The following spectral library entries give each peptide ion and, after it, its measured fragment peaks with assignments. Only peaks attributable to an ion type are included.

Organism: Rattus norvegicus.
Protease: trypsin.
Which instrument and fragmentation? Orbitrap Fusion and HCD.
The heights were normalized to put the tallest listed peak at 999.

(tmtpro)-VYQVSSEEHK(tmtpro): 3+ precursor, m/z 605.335
451.319  999 "y1"
404.282  744 "b1"
695.404  670 "b3"
567.346  446 "b2"
305.214  365 "whole tag"
136.076  251 "immonium Y"
294.693  225 "y2 2+"
588.378  217 "y2"
376.288  176 "a1"
794.473  157 "b4"
292.129  134 "internal YQ"
249.098  93 "internal EH-H2O"
267.109  68 "internal EH"
699.409  67 "y3-H2O"
1020.531  63 "y6"
350.209  59 "y3-H2O 2+"
667.409  58 "a3"
717.420  51 "y3"
881.504  45 "b5"
414.726  43 "y4-H2O 2+"
933.496  43 "y5"
570.367  39 "y2-H2O"
766.477  39 "a4"
539.351  38 "a2"
705.861  34 "y9 2+"
Est. probability: 99%

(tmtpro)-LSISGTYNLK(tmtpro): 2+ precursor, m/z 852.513
451.319  999 "y1"
505.330  880 "b2"
418.298  819 "b1"
305.214  678 "whole tag"
390.303  396 "a1"
678.446  337 "y3"
1140.621  306 "b8"
487.319  288 "b2-H2O"
564.404  275 "y2"
618.414  267 "b3"
705.445  238 "b4"
999.581  169 "y6"
863.517  157 "b6"
1086.610  141 "y7"
762.468  120 "b5"
136.076  113 "immonium Y"
590.420  112 "a3"
841.509  105 "y4"
1286.725  98 "y9"
600.405  92 "b3-H2O"
477.335  85 "a2"
1253.705  81 "b9"
433.309  60 "y1-H2O"
835.520  58 "a6"
661.421  58 "y3-NH3"
677.449  53 "a4"
1008.568  52 "b7-H2O"
845.506  52 "b6-H2O"
687.434  50 "b4-H2O"
942.558  46 "y5"
1112.625  45 "a8"
Est. probability: 99%

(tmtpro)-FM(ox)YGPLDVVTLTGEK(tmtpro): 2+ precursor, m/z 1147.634
452.283  999 "b1"
451.320  767 "y1"
424.288  604 "a1"
738.432  529 "y4"
305.214  503 "whole tag"
637.384  482 "y3"
535.320  478 "b2-CH4SO"
1080.568  458 "b7-CH4SO"
698.383  319 "b3-CH4SO"
755.404  313 "b4-CH4SO"
952.564  269 "y6"
599.318  238 "b2"
326.171  202 "internal PLD"
1144.565  198 "b7"
851.517  194 "y5"
819.404  182 "b4"
580.362  146 "y2"
762.380  132 "b3"
1179.634  128 "b8-CH4SO"
1051.631  110 "y7"
1150.698  107 "y8"
1278.705  107 "b9-CH4SO"
383.193  105 "internal GPLD"
120.081  102 "immonium F"
734.385  92 "a3"
136.076  88 "immonium Y"
1243.634  81 "b8"
965.538  78 "b6-CH4SO"
183.149  64 "internal PL-CO"
425.239  62 "internal PLDV"
201.123  61 "internal VT"
1379.748  54 "b10-CH4SO"
721.404  53 "y4-NH3"
211.144  50 "internal PL"
1475.853  46 "y11"
Est. probability: 99%

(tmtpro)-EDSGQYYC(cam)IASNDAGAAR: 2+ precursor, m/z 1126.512
445.251  999 "y5"
549.284  384 "b2"
821.395  254 "b5"
175.119  221 "y1"
1703.742  180 "y16"
434.257  155 "b1"
832.391  119 "y9"
984.458  111 "b6"
761.354  98 "y8"
1268.570  85 "y12"
1105.504  83 "y11"
793.401  82 "a5"
158.092  81 "y1-NH3"
945.473  74 "y10"
374.214  72 "y4"
636.316  72 "b3"
693.338  68 "b4"
956.462  63 "a6"
136.076  63 "immonium Y"
305.214  63 "whole tag"
406.261  62 "a1"
560.278  62 "y6"
357.187  59 "y4-NH3"
229.129  57 "y2-NH3"
1307.547  49 "b8"
428.225  48 "y5-NH3"
200.103  47 "internal AGA"
271.140  45 "internal AGAA"
1147.518  45 "b7"
1616.709  37 "y15"
1431.625  36 "y13"
388.146  34 "internal DSGQ"
300.167  33 "y3-NH3"
1819.764  31 "y17 isotope"
246.156  28 "y2"
674.321  27 "y7"
1686.722  27 "y16-NH3"
1818.770  25 "y17"
657.294  24 "y7-NH3"
1119.527  23 "a7"
157.108  23 "y1-H2O"
1685.728  23 "y16-H2O"
1279.557  21 "a8"
317.109  20 "internal SND"
Est. probability: 99%

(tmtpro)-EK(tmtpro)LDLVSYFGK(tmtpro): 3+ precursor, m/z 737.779
547.838  999 "b4 2+"
451.319  752 "y1"
508.341  518 "y2"
305.214  423 "whole tag"
655.410  348 "y3"
905.505  292 "y5"
434.257  234 "b1"
688.423  184 "b7-H2O 2+"
120.081  182 "immonium F"
604.379  179 "b5 2+"
136.076  175 "immonium Y"
1094.669  164 "b4"
653.915  148 "b6 2+"
818.473  130 "y4"
697.430  80 "b7 2+"
406.262  72 "a1"
490.324  65 "b3 2+"
1117.650  60 "y7"
Est. probability: 98%